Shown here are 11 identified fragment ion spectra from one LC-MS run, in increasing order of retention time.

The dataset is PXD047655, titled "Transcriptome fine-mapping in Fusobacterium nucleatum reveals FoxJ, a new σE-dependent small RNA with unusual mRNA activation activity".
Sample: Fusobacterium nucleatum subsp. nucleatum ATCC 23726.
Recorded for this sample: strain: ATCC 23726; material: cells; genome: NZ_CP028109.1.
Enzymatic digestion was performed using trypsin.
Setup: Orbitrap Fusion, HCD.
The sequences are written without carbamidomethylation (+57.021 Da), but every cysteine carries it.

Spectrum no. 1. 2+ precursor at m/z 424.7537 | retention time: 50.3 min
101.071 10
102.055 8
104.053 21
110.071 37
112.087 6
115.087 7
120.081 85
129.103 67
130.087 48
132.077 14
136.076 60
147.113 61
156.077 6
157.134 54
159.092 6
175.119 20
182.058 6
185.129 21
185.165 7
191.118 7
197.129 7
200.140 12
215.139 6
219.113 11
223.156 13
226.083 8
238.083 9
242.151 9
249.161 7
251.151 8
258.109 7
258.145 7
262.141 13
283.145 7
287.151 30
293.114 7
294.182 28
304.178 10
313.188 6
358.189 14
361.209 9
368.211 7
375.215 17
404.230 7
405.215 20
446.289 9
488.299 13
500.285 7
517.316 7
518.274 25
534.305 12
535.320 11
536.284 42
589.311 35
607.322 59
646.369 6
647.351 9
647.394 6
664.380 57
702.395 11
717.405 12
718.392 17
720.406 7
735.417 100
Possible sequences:
#1 LAFRVDK 0.99
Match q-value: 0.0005 | Precursor neutral mass: 847.493 Da
Identified fragments: 112.087 is immonium R-NH3 | 120.081 is immonium F | 129.103 is y1-H2O | 130.087 is y1-NH3 | 147.113 is y1 | 157.134 is a2 | 185.129 is b2 | 191.118 is int. AF-CO | 219.113 is int. AF | 262.141 is y2 | 304.178 is int. FR | 361.209 is y3 | 368.211 is y6(2+) | 375.215 is int. AFR | 488.299 is b4 | 500.285 is y4-NH3 | 517.316 is y4 | 518.274 is int. FRVD | 646.369 is y5-H2O | 647.351 is y5-NH3 | 664.380 is y5 | 702.395 is b6 | 717.405 is y6-H2O | 718.392 is y6-NH3 | 735.417 is y6

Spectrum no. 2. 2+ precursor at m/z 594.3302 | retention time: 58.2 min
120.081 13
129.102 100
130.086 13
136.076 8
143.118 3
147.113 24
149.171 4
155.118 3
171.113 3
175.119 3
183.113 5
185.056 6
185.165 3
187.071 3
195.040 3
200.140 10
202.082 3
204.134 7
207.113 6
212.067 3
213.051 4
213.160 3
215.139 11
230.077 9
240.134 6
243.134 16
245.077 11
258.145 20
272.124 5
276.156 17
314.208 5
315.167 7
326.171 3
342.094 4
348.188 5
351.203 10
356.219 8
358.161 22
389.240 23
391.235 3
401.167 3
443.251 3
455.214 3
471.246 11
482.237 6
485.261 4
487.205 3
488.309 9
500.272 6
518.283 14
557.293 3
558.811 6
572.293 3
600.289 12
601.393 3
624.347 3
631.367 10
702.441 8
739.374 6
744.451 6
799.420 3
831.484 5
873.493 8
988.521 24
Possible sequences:
#1 AKDELIEIEK 0.99
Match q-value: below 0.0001 | Precursor neutral mass: 1186.646 Da
Identified fragments: 129.102 is y1-H2O | 130.086 is y1-NH3 | 147.113 is y1 | 183.113 is b2-NH3 | 200.140 is b2 | 258.145 is y2-H2O | 276.156 is y2 | 315.167 is b3 | 356.219 is int. ELI | 358.161 is int. DEL | 389.240 is y3 | 471.246 is int. DELI | 485.261 is int. ELIE | 500.272 is y4-H2O | 518.283 is y4 | 557.293 is b5 | 558.811 is y9(2+) | 631.367 is y5 | 744.451 is y6 | 799.420 is b7 | 873.493 is y7 | 988.521 is y8
Another precursor seems to contribute: DNEETIVIEK/2 at m/z 595.30, with 230.077 is b2 | 488.309 is y4 | 601.393 is y5 | 702.441 is y6 | 831.484 is y7

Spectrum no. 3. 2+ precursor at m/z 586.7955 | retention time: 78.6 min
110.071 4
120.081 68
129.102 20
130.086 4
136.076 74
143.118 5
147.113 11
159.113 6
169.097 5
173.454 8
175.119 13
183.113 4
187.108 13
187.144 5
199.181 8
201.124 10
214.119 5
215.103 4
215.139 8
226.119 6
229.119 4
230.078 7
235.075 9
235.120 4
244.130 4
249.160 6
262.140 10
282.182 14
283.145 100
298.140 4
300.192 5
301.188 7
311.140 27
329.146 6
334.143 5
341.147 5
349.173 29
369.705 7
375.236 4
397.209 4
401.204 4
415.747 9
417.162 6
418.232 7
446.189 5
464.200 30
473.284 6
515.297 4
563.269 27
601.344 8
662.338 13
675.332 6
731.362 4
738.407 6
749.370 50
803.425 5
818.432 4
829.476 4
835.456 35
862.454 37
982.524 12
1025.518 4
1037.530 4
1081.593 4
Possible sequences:
#1 FYISVVDSDK 0.99
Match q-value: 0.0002 | Precursor neutral mass: 1171.576 Da
Identified fragments: 120.081 is immonium F | 129.102 is y1-H2O | 130.086 is y1-NH3 | 136.076 is immonium Y | 147.113 is y1 | 159.113 is int. SV-CO | 169.097 is int. SV-H2O | 183.113 is int. IS-H2O | 187.108 is int. SV | 201.124 is int. IS | 215.103 is int. VD | 244.130 is y2-H2O | 262.140 is y2 | 282.182 is int. ISV-H2O | 283.145 is a2 | 300.192 is int. ISV | 311.140 is b2 | 349.173 is y3 | 401.204 is int. SVVD | 417.162 is int. VDSD | 446.189 is y4-H2O | 464.200 is y4 | 563.269 is y5 | 662.338 is y6 | 731.362 is y7-H2O | 749.370 is y7 | 862.454 is y8 | 1025.518 is y9

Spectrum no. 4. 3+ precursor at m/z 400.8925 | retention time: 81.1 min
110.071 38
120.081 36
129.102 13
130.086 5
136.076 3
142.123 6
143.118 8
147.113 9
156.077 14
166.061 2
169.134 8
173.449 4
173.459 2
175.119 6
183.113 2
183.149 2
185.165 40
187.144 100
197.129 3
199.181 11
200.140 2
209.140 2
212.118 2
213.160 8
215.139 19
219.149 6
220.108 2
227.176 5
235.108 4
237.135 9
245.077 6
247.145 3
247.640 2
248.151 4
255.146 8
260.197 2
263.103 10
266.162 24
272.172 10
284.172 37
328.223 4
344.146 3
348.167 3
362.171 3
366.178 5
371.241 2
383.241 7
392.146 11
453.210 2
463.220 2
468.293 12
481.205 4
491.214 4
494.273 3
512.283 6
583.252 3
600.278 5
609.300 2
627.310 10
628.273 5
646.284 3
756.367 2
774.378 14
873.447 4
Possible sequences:
#1 TLLVFDEVHK 0.99
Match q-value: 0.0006 | Precursor neutral mass: 1199.656 Da
Identified fragments: 110.071 is immonium H | 120.081 is immonium F | 129.102 is y1-H2O | 130.086 is y1-NH3 | 147.113 is y1 | 185.165 is int. LV-CO | 187.144 is a2 | 197.129 is b2-H2O | 199.181 is int. LL-CO | 209.140 is int. VH-CO | 213.160 is int. LV | 215.139 is b2 | 219.149 is int. VF-CO | 227.176 is int. LL | 235.108 is int. FD-CO | 237.135 is int. VH | 245.077 is int. DE | 247.145 is int. VF | 247.640 is y4-H2O(2+) | 263.103 is int. FD | 266.162 is y2-H2O | 284.172 is y2 | 328.223 is b3 | 344.146 is int. DEV | 348.167 is int. EVH-H2O | 362.171 is int. VFD | 366.178 is int. EVH | 383.241 is y3 | 392.146 is int. FDE | 481.205 is int. DEVH | 491.214 is int. VFDE | 494.273 is y4-H2O | 512.283 is y4 | 609.300 is y5-H2O | 627.310 is y5 | 756.367 is y6-H2O | 774.378 is y6 | 873.447 is y7

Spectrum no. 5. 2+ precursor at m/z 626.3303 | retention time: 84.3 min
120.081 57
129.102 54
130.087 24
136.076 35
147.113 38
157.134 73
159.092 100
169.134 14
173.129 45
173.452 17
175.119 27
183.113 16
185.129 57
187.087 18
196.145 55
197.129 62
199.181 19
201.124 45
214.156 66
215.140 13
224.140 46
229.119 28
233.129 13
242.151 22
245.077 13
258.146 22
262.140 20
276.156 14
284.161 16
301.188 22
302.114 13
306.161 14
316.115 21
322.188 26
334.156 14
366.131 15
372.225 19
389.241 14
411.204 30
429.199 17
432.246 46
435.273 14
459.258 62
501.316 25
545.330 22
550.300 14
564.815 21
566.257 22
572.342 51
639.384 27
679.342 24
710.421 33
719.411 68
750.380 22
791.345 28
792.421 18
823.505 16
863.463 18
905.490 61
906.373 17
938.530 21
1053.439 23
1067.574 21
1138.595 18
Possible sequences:
#1 IDSDYLIGIDK 0.90
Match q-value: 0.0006 | Precursor neutral mass: 1250.646 Da
Identified fragments: 129.102 is y1-H2O | 130.087 is y1-NH3 | 136.076 is immonium Y | 147.113 is y1 | 201.124 is a2 | 229.119 is b2 | 262.140 is y2 | 432.246 is y4 | 545.330 is y5
Another precursor seems to contribute: LAEDIAHLIEK/2 at m/z 626.35, with 185.129 is b2 | 276.156 is y2 | 389.241 is y3 | 429.199 is b4 | 639.384 is y5 | 710.421 is y6 | 750.380 is b7 | 823.505 is y7 | 863.463 is b8 | 938.530 is y8 | 1067.574 is y9

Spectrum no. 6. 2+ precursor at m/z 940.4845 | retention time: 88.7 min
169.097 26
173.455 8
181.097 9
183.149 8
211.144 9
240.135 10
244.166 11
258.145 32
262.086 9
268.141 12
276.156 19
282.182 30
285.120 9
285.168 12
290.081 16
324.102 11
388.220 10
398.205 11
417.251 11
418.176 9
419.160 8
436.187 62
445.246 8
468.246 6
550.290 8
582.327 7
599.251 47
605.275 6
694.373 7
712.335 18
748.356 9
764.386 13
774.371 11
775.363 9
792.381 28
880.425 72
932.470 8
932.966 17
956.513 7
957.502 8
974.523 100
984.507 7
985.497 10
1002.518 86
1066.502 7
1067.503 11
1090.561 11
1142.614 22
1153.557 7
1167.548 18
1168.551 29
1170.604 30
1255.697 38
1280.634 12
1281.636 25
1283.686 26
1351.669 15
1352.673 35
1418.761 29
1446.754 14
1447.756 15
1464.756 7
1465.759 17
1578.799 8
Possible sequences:
#1 GTSGLLALTNEEMRPYK 0.90
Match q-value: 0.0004 | Precursor neutral mass: 1878.954 Da
Identified fragments: 285.120 is b4-H2O | 398.205 is b5-H2O | 582.327 is b7-H2O | 694.373 is y5 | 1066.502 is y8 | 1167.548 is y9 | 1280.634 is y10 | 1351.669 is y11 | 1446.754 is y12-H2O | 1447.756 is y12-H2O+i | 1464.756 is y12
Another precursor seems to contribute: QRYWGTPIPALYCEK/2 at m/z 941.47, with 276.156 is y2 | 285.168 is b2 | 436.187 is y3 | 599.251 is y4 | 712.335 is y5 | 792.381 is b6 | 880.425 is y7 | 1002.518 is b8 | 1090.561 is y9 | 1170.604 is b10 | 1283.686 is b11

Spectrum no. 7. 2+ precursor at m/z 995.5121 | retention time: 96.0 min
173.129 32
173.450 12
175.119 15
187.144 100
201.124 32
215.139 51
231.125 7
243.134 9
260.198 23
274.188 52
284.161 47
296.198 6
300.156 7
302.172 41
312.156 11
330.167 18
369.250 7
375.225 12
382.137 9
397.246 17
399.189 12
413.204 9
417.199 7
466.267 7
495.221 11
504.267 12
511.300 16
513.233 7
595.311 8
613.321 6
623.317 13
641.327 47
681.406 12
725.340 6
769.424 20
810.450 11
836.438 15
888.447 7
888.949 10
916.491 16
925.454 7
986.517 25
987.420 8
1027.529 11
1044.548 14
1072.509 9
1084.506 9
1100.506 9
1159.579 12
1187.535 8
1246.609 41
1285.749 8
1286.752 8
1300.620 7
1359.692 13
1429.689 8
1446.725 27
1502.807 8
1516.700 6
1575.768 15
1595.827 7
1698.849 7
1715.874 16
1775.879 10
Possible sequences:
#1 TISLESLSDQFKHEDLK 0.99
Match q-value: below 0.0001 | Precursor neutral mass: 1989.010 Da
Identified fragments: 173.129 is int. IS-CO | 187.144 is a2 | 201.124 is int. IS | 215.139 is b2 | 243.134 is int. LE | 260.198 is y2 | 284.161 is b3-H2O | 302.172 is b3 | 312.156 is int. SLE-H2O | 330.167 is int. SLE | 375.225 is y3 | 382.137 is int. HED | 397.246 is b4-H2O | 417.199 is int. SLES | 495.221 is int. HEDL | 504.267 is y4 | 613.321 is b6-H2O | 623.317 is y5-H2O | 641.327 is y5 | 769.424 is y6 | 888.447 is y15(2+) | 888.949 is y15(2+)+i | 916.491 is y7 | 1027.529 is y8-NH3 | 1044.548 is y8 | 1159.579 is y9 | 1246.609 is y10 | 1359.692 is y11 | 1429.689 is y12-NH3 | 1446.725 is y12 | 1575.768 is y13 | 1775.879 is y15

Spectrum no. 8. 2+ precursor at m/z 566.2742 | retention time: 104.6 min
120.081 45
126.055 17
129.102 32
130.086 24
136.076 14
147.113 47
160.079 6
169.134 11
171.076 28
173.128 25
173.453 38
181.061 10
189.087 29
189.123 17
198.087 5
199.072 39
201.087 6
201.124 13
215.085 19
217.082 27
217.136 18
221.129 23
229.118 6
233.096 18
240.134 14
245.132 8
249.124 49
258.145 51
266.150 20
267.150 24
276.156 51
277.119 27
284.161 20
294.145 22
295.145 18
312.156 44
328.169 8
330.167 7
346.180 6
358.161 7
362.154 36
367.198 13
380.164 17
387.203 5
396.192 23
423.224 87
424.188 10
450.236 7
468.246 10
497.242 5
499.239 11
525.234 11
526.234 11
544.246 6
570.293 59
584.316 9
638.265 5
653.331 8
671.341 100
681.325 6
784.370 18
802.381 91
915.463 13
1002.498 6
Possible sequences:
#1 ESIMTFFEK 0.99
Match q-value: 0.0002 | Precursor neutral mass: 1130.534 Da
Identified fragments: 120.081 is immonium F | 129.102 is y1-H2O | 130.086 is y1-NH3 | 147.113 is y1 | 173.128 is int. SI-CO | 189.087 is a2 | 199.072 is b2-H2O | 201.124 is int. SI | 215.085 is int. MT-H2O | 217.082 is b2 | 217.136 is int. IM-CO | 221.129 is int. TF-CO | 233.096 is int. MT | 245.132 is int. IM | 249.124 is int. TF | 258.145 is y2-H2O | 267.150 is int. FF-CO | 276.156 is y2 | 277.119 is int. FE | 295.145 is int. FF | 312.156 is b3-H2O | 328.169 is int. IMT-H2O | 330.167 is b3 | 346.180 is int. IMT | 362.154 is int. MTF-H2O | 380.164 is int. MTF | 396.192 is int. TFF | 423.224 is y3 | 424.188 is int. FFE | 525.234 is int. TFFE | 544.246 is b5-H2O | 570.293 is y4 | 653.331 is y5-H2O | 671.341 is y5 | 784.370 is y6-H2O | 802.381 is y6 | 915.463 is y7 | 1002.498 is y8

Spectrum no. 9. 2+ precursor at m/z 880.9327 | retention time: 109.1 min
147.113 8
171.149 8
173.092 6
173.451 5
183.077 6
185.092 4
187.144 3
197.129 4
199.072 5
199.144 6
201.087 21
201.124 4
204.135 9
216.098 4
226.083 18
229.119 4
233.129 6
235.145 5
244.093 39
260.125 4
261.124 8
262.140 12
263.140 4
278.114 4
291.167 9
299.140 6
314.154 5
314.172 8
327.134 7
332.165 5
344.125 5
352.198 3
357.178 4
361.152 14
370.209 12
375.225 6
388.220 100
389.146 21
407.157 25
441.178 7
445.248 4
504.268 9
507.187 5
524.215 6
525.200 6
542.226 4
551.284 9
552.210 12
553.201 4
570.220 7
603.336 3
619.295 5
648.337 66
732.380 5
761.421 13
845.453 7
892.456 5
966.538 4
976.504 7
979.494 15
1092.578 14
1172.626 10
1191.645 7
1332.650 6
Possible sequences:
#1 ENYYVLSMLPYPSGK 0.99
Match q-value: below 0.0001 | Precursor neutral mass: 1759.851 Da
Identified fragments: 147.113 is y1 | 185.092 is int. PS | 201.124 is int. LS | 204.135 is y2 | 216.098 is a2 | 226.083 is b2-H2O | 233.129 is int. PY-CO | 235.145 is int. YV-CO | 244.093 is b2 | 261.124 is int. PY | 263.140 is int. YV | 278.114 is int. NY | 291.167 is y3 | 299.140 is int. YY-CO | 314.154 is int. LSM-H2O | 327.134 is int. YY | 332.165 is int. LSM | 370.209 is y4-H2O | 388.220 is y4 | 389.146 is b3-H2O | 407.157 is b3 | 441.178 is int. NYY | 445.248 is int. LSML | 542.226 is a4 | 551.284 is y5 | 552.210 is b4-H2O | 570.220 is b4 | 648.337 is y6 | 761.421 is y7 | 892.456 is y8 | 979.494 is y9 | 1092.578 is y10 | 1191.645 is y11
Another precursor seems to contribute: EAGTNNPVMLLDEIDK/2 at m/z 879.93, with 201.087 is b2 | 262.140 is y2 | 375.225 is y3 | 504.268 is y4 | 619.295 is y5 | 732.380 is y6 | 976.504 is y8 | 1172.626 is y10

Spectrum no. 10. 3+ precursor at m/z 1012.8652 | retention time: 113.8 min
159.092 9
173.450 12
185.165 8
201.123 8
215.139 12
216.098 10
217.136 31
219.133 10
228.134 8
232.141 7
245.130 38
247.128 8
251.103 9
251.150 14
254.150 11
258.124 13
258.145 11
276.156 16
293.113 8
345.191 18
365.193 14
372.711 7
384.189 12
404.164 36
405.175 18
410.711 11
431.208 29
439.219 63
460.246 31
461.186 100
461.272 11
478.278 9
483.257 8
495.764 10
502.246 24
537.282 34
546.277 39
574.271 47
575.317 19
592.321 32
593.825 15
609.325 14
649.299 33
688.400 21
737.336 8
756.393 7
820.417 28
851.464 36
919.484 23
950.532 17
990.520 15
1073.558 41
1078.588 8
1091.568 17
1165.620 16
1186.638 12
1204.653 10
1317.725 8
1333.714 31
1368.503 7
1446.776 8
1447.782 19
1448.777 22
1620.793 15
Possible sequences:
#1 IHNINPMVATILVGDDPASQVYLNSQVK 0.99
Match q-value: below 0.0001 | Precursor neutral mass: 3035.574 Da
Identified fragments: 215.139 is int. TI | 216.098 is int. SQ | 228.134 is int. NI | 251.150 is b2 | 345.191 is b6(2+) | 365.193 is b3 | 384.189 is int. PASQ | 410.711 is b7(2+) | 460.246 is b8(2+) | 461.272 is y4 | 478.278 is b4 | 483.257 is int. PASQV | 495.764 is b9(2+) | 537.282 is b10-H2O(2+) | 575.317 is y5 | 592.321 is b5 | 593.825 is b11-H2O(2+) | 688.400 is y6 | 820.417 is b7 | 851.464 is y7 | 919.484 is b8 | 950.532 is y8 | 990.520 is b9 | 1073.558 is b10-H2O | 1078.588 is y9 | 1091.568 is b10 | 1165.620 is y10 | 1186.638 is b11-H2O | 1204.653 is b11 | 1317.725 is b12 | 1333.714 is y12 | 1620.793 is y15

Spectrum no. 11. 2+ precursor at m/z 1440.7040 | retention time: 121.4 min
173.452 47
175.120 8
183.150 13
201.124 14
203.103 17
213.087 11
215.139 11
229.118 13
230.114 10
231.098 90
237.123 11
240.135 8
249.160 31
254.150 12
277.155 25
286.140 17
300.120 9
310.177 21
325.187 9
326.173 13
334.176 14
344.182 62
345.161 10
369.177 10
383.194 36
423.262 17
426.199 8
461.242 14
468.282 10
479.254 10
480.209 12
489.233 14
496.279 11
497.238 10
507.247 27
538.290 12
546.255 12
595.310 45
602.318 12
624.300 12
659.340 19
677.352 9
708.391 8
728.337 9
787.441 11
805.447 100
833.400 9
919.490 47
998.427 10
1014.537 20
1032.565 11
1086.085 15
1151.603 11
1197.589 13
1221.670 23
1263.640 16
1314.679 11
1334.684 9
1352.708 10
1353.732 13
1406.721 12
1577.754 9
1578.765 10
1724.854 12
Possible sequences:
#1 TEIYLGYSTQFGDAACALNPIGDLYK 0.90
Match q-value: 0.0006 | Precursor neutral mass: 2879.393 Da
Identified fragments: 201.124 is int. DL-CO | 203.103 is a2 | 213.087 is b2-H2O | 229.118 is int. DL | 230.114 is int. TQ | 231.098 is b2 | 249.160 is int. IY-CO | 277.155 is int. IY | 286.140 is int. IGD | 310.177 is y2 | 325.187 is int. LNP | 326.173 is b3-H2O | 334.176 is int. YLG | 344.182 is b3 | 345.161 is int. CAL | 383.194 is int. PIGD | 423.262 is y3 | 479.254 is a4 | 480.209 is int. YSTQ | 489.233 is b4-H2O | 496.279 is int. PIGDL | 497.238 is int. YLGY | 507.247 is b4 | 538.290 is y4 | 595.310 is y5 | 602.318 is b5-H2O | 659.340 is b6-H2O | 677.352 is b6 | 708.391 is y6 | 787.441 is y7-H2O | 805.447 is y7 | 919.490 is y8 | 1032.565 is y9 | 1263.640 is y11 | 1334.684 is y12 | 1577.754 is y15 | 1578.765 is y15+i